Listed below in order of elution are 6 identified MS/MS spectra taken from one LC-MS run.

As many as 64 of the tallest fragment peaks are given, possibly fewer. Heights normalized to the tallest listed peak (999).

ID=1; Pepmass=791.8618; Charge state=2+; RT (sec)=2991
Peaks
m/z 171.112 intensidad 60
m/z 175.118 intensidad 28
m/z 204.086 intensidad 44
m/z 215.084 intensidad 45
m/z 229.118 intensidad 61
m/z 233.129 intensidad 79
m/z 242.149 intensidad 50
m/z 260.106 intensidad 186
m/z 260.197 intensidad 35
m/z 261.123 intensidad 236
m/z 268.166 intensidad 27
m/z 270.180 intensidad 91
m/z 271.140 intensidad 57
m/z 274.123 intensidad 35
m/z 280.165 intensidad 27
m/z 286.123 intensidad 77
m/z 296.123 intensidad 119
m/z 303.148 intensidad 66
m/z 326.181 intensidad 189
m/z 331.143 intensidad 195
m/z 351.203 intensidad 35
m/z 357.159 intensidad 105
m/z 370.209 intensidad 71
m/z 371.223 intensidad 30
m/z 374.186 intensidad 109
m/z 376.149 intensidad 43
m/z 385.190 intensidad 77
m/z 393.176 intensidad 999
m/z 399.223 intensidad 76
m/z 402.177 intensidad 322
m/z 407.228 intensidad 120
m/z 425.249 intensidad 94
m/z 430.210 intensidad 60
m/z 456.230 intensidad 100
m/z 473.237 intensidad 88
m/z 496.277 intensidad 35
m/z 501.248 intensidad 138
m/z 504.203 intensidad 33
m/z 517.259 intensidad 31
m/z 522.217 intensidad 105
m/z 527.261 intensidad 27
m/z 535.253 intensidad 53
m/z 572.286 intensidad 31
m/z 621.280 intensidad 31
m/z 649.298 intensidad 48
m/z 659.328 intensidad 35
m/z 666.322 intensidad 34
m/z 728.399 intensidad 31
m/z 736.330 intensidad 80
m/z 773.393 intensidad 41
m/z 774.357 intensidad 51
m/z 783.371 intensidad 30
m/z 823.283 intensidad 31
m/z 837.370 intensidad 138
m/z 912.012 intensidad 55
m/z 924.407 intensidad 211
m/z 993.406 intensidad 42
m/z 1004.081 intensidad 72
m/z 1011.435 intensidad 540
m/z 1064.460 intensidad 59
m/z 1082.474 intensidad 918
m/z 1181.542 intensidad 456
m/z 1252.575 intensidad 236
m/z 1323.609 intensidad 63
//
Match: AGMAAVASSTSNC(+57.02)DLK
Conf.: secure, 99%
Lower-ranked matches: none
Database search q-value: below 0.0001; Neutral mass: 1581.709 Da
Assignments: y2 at 260.20, y4 at 535.25, y5 at 649.30, y6 at 736.33, y7 at 837.37, y8 at 924.41, y9 at 1011.44, y10 at 1082.47, y11 at 1181.54, y12 at 1252.58, y13 at 1323.61, b3 at 260.11, b4 at 331.14, b5 at 402.18, b6 at 501.25, b7 at 572.29, b8 at 659.33, y10-H2O at 1064.46, a4 at 303.15, a5 at 374.19, int. AV at 171.11, int. DL at 229.12, int. AAV at 242.15, int. MAA at 274.12

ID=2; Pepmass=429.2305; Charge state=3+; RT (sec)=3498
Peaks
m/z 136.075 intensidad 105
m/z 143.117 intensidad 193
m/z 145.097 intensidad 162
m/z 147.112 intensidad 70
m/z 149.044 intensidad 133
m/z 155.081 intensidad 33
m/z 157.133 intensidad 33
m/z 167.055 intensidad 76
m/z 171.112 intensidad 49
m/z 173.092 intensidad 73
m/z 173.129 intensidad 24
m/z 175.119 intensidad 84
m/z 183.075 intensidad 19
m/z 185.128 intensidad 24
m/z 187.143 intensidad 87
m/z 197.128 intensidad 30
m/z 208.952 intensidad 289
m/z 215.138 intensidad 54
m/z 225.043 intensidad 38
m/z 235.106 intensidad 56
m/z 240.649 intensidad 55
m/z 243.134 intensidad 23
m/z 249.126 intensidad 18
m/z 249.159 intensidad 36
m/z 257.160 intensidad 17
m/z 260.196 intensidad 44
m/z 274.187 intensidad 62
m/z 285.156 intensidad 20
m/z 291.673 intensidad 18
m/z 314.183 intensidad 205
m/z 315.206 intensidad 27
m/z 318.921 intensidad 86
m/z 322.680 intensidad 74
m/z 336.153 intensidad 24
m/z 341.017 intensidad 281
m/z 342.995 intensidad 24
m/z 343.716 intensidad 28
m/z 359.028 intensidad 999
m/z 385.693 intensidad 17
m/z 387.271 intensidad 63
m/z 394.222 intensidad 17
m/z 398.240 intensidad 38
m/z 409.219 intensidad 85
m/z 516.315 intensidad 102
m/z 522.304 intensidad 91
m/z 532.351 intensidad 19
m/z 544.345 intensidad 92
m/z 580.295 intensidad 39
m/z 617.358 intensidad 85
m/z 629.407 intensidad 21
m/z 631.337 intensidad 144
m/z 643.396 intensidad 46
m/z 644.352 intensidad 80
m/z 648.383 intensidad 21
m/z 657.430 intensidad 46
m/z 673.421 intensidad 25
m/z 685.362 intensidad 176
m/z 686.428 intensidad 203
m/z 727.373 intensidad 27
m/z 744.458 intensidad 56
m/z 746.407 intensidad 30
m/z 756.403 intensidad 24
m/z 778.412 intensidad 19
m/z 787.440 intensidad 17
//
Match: HKELFDELVR
Conf.: probable, 90%
Lower-ranked matches: none
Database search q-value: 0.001; Neutral mass: 1284.670 Da
Assignments: y1 at 175.12, y2 at 274.19, y3 at 387.27, y4 at 516.32, y5 at 631.34, y6 at 778.41, b6(2+) at 385.69, y2-NH3 at 257.16
Looks chimeric with: TAYLFSR (2+), giving b2 at 173.09, b3 at 336.15, y3 at 409.22, y4 at 522.30, y5 at 685.36, y6 at 756.40

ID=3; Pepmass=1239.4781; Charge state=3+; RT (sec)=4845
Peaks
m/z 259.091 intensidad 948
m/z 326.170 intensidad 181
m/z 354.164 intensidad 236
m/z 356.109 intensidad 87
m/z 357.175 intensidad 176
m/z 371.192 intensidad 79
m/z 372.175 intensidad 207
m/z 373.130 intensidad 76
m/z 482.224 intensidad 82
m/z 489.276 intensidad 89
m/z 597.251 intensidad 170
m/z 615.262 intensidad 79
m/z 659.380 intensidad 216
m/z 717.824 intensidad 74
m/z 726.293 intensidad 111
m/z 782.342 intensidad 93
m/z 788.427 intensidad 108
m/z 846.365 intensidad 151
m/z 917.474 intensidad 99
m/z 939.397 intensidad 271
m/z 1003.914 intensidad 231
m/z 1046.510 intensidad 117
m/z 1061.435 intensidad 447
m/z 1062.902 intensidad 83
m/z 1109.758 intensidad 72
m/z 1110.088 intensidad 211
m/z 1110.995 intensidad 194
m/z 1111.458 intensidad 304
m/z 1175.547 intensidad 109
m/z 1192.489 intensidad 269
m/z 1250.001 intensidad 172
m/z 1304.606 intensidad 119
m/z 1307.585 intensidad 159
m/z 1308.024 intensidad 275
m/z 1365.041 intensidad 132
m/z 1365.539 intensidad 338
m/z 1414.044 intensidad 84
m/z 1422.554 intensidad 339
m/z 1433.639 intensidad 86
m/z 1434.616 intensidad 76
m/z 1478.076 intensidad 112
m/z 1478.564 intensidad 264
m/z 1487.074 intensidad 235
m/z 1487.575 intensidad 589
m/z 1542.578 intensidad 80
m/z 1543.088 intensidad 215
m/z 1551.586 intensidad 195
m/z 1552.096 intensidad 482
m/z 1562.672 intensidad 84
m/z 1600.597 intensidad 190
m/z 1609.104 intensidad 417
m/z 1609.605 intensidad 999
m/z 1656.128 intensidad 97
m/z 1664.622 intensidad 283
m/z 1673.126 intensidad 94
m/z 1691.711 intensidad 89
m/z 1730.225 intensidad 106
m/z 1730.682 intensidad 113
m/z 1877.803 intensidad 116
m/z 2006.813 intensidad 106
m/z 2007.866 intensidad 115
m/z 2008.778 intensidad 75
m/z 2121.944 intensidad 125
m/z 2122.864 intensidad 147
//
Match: EEIQDEEDDDDYVDEGEEEEEEEEEGLRGEK
Conf.: secure, 99%
Lower-ranked matches: none
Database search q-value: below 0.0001; Neutral mass: 3715.412 Da
Assignments: y4 at 489.28, y6 at 659.38, y7 at 788.43, y8 at 917.47, y9 at 1046.51, y10 at 1175.55, y11 at 1304.61, y12 at 1433.64, y13 at 1562.67, y14 at 1691.71, y14(2+) at 846.37, y16 at 1877.80, y16(2+) at 939.40, y17 at 2006.81, y17(2+) at 1003.91, y18(2+) at 1061.44, y20(2+) at 1192.49, y21(2+) at 1250.00, y23(2+) at 1365.04, y24(2+) at 1422.55, y25(2+) at 1487.07, y26(2+) at 1551.59, y27(2+) at 1609.10, y28(2+) at 1673.13, b2 at 259.09, b3 at 372.18, b5 at 615.26, y24-NH3(2+) at 1414.04, y25-H2O(2+) at 1478.08, y25-NH3(2+) at 1478.56, y26-H2O(2+) at 1542.58, y26-NH3(2+) at 1543.09, y27-NH3(2+) at 1600.60, y28-NH3(2+) at 1664.62, b3-H2O at 354.16, b4-H2O at 482.22, b5-H2O at 597.25, b6-H2O at 726.29, int. IQD at 357.18, int. EIQ at 371.19, y23(2+)+i at 1365.54, y25(2+)+i at 1487.58, y26(2+)+i at 1552.10, y27(2+)+i at 1609.61

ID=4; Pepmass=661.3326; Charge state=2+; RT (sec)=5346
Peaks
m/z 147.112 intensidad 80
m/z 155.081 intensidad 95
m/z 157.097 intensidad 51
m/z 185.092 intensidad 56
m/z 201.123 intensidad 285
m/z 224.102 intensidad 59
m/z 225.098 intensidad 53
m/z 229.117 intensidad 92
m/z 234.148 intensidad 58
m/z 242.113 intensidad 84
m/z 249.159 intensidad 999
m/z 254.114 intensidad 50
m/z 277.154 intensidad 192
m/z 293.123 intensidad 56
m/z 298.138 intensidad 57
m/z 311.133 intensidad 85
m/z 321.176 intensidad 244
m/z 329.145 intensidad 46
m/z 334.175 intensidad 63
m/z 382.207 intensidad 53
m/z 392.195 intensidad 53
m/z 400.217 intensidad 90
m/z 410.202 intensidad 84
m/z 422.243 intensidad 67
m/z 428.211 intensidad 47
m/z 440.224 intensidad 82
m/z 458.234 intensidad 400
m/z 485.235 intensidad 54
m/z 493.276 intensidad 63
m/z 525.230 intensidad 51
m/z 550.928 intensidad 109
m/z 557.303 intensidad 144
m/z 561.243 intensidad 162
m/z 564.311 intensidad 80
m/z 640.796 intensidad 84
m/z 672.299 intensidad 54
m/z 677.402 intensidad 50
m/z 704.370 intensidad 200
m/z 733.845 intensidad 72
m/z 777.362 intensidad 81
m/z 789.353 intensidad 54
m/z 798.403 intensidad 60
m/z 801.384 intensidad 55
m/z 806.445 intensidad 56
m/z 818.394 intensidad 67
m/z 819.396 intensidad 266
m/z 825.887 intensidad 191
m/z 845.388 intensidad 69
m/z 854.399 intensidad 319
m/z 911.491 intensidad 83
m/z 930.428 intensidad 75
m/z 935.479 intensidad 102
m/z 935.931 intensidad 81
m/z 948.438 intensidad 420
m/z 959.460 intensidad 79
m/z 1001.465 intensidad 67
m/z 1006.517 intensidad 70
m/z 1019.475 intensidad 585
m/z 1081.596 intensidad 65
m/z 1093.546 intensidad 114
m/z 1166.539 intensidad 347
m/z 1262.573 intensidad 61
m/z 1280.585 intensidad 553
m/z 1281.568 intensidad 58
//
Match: DLSAEELAAFQK
Conf.: probable, 90%
Lower-ranked matches: none
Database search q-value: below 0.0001; Neutral mass: 1320.651 Da
Assignments: y1 at 147.11, y3 at 422.24, y4 at 493.28, y5 at 564.31, y6 at 677.40, y7 at 806.45, y8 at 935.48, y9 at 1006.52, y10 at 1093.55, b2 at 229.12, b3-H2O at 298.14, a2 at 201.12
Looks chimeric with: LYGPSSVNFAEDFVHSSK (3+), giving b2 at 277.15, y3 at 321.18, b3 at 334.18, y4 at 458.23, y5 at 557.30, y6 at 704.37, y7 at 819.40, y8 at 948.44, y9 at 1019.48, y10 at 1166.54, y11 at 1280.59

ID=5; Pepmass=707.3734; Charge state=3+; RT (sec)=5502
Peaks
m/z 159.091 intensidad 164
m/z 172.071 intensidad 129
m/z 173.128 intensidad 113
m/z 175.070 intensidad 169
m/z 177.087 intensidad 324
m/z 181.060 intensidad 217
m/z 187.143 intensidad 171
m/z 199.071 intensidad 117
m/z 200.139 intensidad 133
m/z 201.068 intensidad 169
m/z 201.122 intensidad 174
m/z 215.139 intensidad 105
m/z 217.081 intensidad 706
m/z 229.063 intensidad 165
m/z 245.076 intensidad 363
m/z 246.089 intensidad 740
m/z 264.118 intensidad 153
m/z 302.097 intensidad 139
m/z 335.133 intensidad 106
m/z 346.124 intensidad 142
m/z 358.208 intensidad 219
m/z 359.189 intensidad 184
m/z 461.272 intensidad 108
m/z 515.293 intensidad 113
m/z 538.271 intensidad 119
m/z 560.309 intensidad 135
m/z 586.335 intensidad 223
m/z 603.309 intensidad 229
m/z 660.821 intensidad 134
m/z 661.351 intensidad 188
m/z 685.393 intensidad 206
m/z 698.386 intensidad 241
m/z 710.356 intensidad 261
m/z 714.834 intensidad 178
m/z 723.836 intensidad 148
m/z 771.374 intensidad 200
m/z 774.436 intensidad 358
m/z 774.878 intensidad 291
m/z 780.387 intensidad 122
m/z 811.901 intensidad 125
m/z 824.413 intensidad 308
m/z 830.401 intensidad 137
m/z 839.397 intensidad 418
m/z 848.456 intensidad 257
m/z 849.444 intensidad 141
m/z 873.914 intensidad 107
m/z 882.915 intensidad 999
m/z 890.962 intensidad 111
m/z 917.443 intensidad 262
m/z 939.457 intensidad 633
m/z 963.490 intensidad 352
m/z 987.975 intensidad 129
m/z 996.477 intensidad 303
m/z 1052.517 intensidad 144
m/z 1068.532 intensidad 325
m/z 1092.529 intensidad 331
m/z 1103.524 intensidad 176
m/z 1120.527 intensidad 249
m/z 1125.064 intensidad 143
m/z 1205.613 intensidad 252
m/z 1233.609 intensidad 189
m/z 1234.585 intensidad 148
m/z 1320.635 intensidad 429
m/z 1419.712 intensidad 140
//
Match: IPEGIHVDSDGLITITTPNK
Conf.: probable, 90%
Lower-ranked matches: none
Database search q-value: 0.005; Neutral mass: 2119.098 Da
Assignments: y3 at 358.21, y5 at 560.31, y7 at 774.44, b11 at 1120.53, b12 at 1233.61
Looks chimeric with: MNLSEEVDLEDYVARPDK (3+), giving b2 at 246.09, y4 at 515.29, y5 at 586.34, y7 at 848.46, y8 at 963.49, y9 at 1092.53, y10 at 1205.61, y11 at 1320.64, y12 at 1419.71

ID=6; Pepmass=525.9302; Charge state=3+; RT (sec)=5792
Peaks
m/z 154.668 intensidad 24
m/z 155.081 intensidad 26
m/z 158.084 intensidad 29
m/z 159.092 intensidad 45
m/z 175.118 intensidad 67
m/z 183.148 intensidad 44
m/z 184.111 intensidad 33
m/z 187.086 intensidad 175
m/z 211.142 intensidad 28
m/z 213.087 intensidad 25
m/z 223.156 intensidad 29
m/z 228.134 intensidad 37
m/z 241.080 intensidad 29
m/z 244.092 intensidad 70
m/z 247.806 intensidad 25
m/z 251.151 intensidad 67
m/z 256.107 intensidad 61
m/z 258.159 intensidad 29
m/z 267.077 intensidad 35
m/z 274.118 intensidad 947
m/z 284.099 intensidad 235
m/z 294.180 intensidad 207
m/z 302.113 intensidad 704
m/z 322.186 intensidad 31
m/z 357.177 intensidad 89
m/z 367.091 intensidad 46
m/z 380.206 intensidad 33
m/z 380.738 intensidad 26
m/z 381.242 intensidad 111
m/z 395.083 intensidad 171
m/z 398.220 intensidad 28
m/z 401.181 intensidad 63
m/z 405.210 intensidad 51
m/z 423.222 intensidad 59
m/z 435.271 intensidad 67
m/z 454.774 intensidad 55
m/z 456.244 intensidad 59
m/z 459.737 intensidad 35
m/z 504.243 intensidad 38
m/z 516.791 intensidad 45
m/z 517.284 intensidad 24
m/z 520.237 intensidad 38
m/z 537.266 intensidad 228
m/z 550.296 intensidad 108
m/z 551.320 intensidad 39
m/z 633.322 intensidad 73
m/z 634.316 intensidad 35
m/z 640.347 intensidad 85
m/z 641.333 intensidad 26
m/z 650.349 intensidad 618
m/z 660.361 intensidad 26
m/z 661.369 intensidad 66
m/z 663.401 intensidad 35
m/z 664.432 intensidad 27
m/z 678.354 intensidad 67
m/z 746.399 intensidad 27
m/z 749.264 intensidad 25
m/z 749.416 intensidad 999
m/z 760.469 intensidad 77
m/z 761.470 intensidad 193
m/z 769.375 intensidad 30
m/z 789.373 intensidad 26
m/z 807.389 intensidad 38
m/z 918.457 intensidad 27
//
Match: HLFELEEQDLFR
Conf.: probable, 90%
Lower-ranked matches: none
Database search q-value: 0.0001; Neutral mass: 1574.769 Da
Assignments: y1 at 175.12, y2 at 322.19, y3 at 435.27, y4 at 550.30, y5 at 678.35, y6 at 807.39, b2 at 251.15, b3 at 398.22, b5 at 640.35, b6 at 769.38, b3-H2O at 380.21, a2 at 223.16
Looks chimeric with: DWVLNEFK (2+), giving y2 at 294.18, b2 at 302.11, b3 at 401.18, y3 at 423.22, y4 at 537.27, y5 at 650.35, y6 at 749.42

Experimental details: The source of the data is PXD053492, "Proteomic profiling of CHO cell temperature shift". The analysed material came from Cricetulus griseus. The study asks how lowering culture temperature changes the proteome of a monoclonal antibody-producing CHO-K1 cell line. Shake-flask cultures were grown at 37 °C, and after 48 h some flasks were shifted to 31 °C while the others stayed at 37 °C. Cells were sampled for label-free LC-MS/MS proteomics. Conditions of this sample: strain: CHO-K1 (monoclonal antibody producing); material: cells; medium: SFM-II; treatment: temperature shift to 31 °C. Proteolysis was carried out with trypsin. The mass spectrometer used was Orbitrap Eclipse, with HCD as the fragmentation method.